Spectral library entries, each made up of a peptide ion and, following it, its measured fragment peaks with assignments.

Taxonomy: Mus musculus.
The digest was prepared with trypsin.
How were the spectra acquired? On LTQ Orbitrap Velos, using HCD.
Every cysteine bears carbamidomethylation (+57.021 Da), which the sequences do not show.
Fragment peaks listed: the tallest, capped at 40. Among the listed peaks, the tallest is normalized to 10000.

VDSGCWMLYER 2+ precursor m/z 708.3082
#1 {102.056, 1257} <imm. E>
#2 {110.071, 3567}
#3 {112.087, 1030} <imm. R-NH3>
#4 {112.112, 1272}
#5 {120.081, 4175}
#6 {129.102, 1719}
#7 {133.043, 3306} <imm. C(cam)>
#8 {136.076, 4968} <imm. Y>
#9 {158.091, 1761} <y1-NH3>
#10 {159.093, 2341} <imm. W>
#11 {169.097, 2749}
#12 {175.119, 10000} <y1>
#13 {187.108, 2974} <a2>
#14 {212.103, 1588}
#15 {215.101, 3589} <b2>
#16 {237.124, 1054}
#17 {245.129, 1516} <ML internal>
#18 {262.148, 1066}
#19 {265.117, 1196} <YE-CO internal>
#20 {293.113, 1040} <YE internal>
#21 {295.057, 1658}
#22 {304.162, 1753} <y2>
#23 {305.091, 1909} <SGC internal>
#24 {318.125, 1014} <WM internal>
#25 {319.123, 1086}
#26 {373.149, 1383}
#27 {409.216, 1683}
#28 {450.200, 1135} <y3-NH3>
#29 {467.225, 3389} <y3>
#30 {572.288, 1594}
#31 {580.309, 4429} <y4>
#32 {605.332, 1913}
#33 {673.331, 2510}
#34 {711.347, 5088} <y5>
#35 {801.387, 1022}
#36 {897.424, 5063} <y6>
#37 {1057.457, 1055} <y7>
#38 {1114.472, 1459} <y8>
#39 {1201.521, 1825} <y9>
#40 {1202.506, 1409}
Confidence: firm

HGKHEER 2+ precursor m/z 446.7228
#1 {70.066, 758}
#2 {72.081, 717}
#3 {83.061, 275}
#4 {84.045, 295} <imm. E-H2O>
#5 {84.081, 412} <imm. K-NH3>
#6 {86.097, 1062}
#7 {87.045, 265}
#8 {89.060, 1223}
#9 {91.058, 261}
#10 {93.045, 222}
#11 {110.071, 10000} <imm. H>
#12 {112.087, 355} <imm. R-NH3>
#13 {115.087, 246}
#14 {116.071, 216}
#15 {120.081, 291}
#16 {122.071, 224}
#17 {129.102, 946}
#18 {133.086, 1298}
#19 {138.066, 224}
#20 {141.066, 309}
#21 {158.092, 402} <y1-NH3>
#22 {167.093, 876} <a2>
#23 {175.119, 2281} <y1>
#24 {177.112, 252}
#25 {186.124, 384} <GK internal>
#26 {187.071, 222}
#27 {195.087, 2281} <b2>
#28 {231.124, 707}
#29 {267.108, 464} <HE internal>
#30 {285.635, 549} <y4++>
#31 {304.161, 1404} <y2>
#32 {305.168, 605} <b3-H2O>
#33 {323.182, 258} <b3>
#34 {360.029, 416}
#35 {361.025, 235}
#36 {409.218, 233}
#37 {433.203, 425} <y3>
#38 {570.262, 666} <y4>
#39 {698.357, 244} <y5>
#40 {755.378, 481} <y6>
Confidence: firm

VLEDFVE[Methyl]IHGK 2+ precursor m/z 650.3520
#1 {102.055, 682} <imm. E>
#2 {110.071, 3594} <imm. H>
#3 {116.071, 585}
#4 {120.081, 2532} <imm. F>
#5 {129.102, 1378} <y1-H2O>
#6 {136.075, 724}
#7 {147.112, 641} <y1>
#8 {169.133, 598}
#9 {175.119, 2365}
#10 {185.165, 10000} <a2>
#11 {195.088, 1887} <HG internal>
#12 {204.134, 1997} <y2>
#13 {213.098, 683}
#14 {213.160, 3455} <b2>
#15 {215.139, 1771} <LE-CO internal>
#16 {235.108, 589} <DF-CO internal>
#17 {243.134, 1506} <LE internal>
#18 {245.076, 995} <ED internal>
#19 {251.150, 886} <IH internal>
#20 {263.101, 816} <DF internal>
#21 {323.183, 1119} <y3-H2O>
#22 {341.193, 6738} <y3>
#23 {342.201, 1046} <b3>
#24 {358.159, 1182} <LED internal>
#25 {362.172, 1543} <DFV internal>
#26 {390.204, 754} <FVE[Methyl] internal>
#27 {392.140, 1047}
#28 {394.212, 668}
#29 {454.278, 1345} <y4>
#30 {473.201, 620}
#31 {491.215, 701} <EDFV internal>
#32 {505.233, 1008} <LEDF internal>
#33 {590.291, 587}
#34 {597.334, 1471} <y5>
#35 {620.309, 1731}
#36 {634.275, 609}
#37 {641.814, 1622}
#38 {696.400, 1038} <y6>
#39 {843.479, 659} <y7>
#40 {958.509, 712} <y8>
Confidence: good